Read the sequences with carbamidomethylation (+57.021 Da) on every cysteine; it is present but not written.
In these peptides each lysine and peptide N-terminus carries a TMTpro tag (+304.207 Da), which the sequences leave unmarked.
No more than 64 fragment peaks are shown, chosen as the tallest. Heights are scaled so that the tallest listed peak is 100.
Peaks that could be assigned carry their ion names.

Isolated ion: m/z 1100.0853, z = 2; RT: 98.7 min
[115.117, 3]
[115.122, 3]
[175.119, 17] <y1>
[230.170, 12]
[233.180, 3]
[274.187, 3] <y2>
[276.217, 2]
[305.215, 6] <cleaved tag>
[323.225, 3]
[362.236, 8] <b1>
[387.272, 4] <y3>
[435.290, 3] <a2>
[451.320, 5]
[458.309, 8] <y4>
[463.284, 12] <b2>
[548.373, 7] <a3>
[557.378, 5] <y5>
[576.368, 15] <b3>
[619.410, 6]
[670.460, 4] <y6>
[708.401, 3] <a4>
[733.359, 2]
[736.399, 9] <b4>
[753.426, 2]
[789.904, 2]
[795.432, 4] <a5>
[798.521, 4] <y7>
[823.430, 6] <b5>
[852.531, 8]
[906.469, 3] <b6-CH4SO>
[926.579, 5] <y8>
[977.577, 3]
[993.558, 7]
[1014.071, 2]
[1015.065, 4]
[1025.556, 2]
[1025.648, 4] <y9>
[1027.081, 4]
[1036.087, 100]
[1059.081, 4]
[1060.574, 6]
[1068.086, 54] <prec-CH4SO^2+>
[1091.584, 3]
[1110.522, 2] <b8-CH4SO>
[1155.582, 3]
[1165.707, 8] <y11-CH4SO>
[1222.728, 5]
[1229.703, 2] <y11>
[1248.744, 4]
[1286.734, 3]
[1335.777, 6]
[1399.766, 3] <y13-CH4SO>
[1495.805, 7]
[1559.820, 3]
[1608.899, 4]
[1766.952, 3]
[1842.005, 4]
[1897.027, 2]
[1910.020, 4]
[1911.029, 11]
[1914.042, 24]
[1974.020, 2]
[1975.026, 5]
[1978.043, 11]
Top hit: GTLCSM[+15.9949]GM[+15.9949]VQQLVALVR
Assignment confidence: 99%
Modifications: oxidation on M6 and oxidation on M8
Calculated mass: 2198.1546 Da
Mass error: +0.7 ppm
Share of listed intensity explained: 41%
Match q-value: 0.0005
Protein match: Hsp70-binding protein 1 (HSPBP1, Q9NZL4)
Location: 266-282
Taxon: Homo sapiens
Measured neutral mass: 2198.156 Da
Residues whose order the peaks leave open: G7-M8

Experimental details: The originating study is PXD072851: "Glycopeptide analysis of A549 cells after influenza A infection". Cells lysed in strong lysis buffer, trypsin digestion, TMT labelling, glycopeptide enrichment with phenylboronic acid beads (glyco proteome), off-line pre-fractionation, nano-LC-MS/MS on Orbitrap (Q Exactive Plus / Exploris 480). The sample: organism: Homo sapiens; influenza A virus; strain: A549; material: cells; fraction: F13. The digest was prepared with trypsin. The data were collected using HCD fragmentation.